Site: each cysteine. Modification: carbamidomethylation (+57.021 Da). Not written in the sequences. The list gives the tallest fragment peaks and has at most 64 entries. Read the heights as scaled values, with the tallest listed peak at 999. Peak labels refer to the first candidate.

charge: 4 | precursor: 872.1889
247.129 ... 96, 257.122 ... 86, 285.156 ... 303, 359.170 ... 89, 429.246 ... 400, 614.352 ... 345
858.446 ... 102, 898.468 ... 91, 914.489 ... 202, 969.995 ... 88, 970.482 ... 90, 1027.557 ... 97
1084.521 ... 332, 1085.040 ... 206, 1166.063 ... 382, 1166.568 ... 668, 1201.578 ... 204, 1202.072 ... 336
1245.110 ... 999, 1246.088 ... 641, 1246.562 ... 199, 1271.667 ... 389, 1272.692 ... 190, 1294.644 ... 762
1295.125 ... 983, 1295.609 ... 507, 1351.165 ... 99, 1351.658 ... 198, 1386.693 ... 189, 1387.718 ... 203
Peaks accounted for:
614.35  y5
1271.67  y10
970.00  y16++
1084.52  y18++ +ND
1166.06  y19++ +Y
1201.58  y20++ +A
1245.11  y21++ +S
1351.17  y23++ +IV
1386.69  y24++ +A
359.17  b3 +LMN
898.47  b9
1294.64  b24++
257.12  NAA internal
285.16  ANV internal
1166.57  y19++ isotope
1202.07  y20++ isotope
1351.66  y23++ isotope
Candidate peptides: {"LMNAANVAIVSAYNDMLSAHQPYLHFPEQIK": "90%"}
Modified residues: none
Calculated mass: 3484.7272 Da
Explained intensity: 59%
Source protein: Phosphogluconate dehydratase (edd, Q88P43)
Location: 62-92
Organism: Pseudomonas putida
Residues the ladder does not order: L1-N3, A4-V7, N14-D15, M16-Q21, P22-L24, H25-F26, P27-K31

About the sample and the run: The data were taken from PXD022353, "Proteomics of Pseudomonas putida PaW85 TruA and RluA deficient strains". organism=Pseudomonas putida KT2440. Experimental condition: strain: PaW85 (KT2440 isogenic); material: whole cells; genotype: wild type; medium: M9 glucose + casamino acids; time: mid-log phase. Proteins were subjected to digestion with trypsin. The instrument used was LTQ Orbitrap XL.